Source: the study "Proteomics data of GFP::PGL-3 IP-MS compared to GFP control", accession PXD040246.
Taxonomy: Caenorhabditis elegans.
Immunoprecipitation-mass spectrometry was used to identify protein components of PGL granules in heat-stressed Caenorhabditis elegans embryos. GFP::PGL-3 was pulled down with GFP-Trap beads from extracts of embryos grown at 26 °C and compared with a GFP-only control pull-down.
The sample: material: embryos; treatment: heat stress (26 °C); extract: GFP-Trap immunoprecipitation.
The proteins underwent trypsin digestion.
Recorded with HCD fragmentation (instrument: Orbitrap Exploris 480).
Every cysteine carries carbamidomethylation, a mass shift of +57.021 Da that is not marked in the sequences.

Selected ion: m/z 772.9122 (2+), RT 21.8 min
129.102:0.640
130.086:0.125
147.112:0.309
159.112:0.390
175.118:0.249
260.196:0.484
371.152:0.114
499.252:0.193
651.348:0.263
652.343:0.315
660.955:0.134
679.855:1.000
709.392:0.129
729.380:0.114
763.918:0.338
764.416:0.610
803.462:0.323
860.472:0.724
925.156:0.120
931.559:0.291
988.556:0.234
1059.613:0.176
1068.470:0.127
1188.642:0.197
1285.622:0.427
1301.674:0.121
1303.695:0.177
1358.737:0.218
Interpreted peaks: 129.102 [y1-H2O], 130.086 [y1-NH3], 147.112 [y1], 159.112 [a2], 260.196 [y2], 371.152 [int GPSE], 651.348 [y12²⁺], 679.855 [y13²⁺], 729.380 [y14²⁺], 763.918 [parent-H2O²⁺], 764.416 [parent-H2O²⁺ M+1], 860.472 [y8], 988.556 [y9], 1285.622 [b13], 1301.674 [y12], 1358.737 [y13]
Possible peptides: {"SVGPSEKPITSSDLK": 0.90}
Formula: C66H113N17O25; Monoisotopic mass: 1543.8094 Da; Precursor error: +0.3 ppm; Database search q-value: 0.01; Protein's organism: Caenorhabditis elegans; Precursor neutral mass: 1543.810 Da; Order not fixed by the main ion series: P4-E6, P8-D13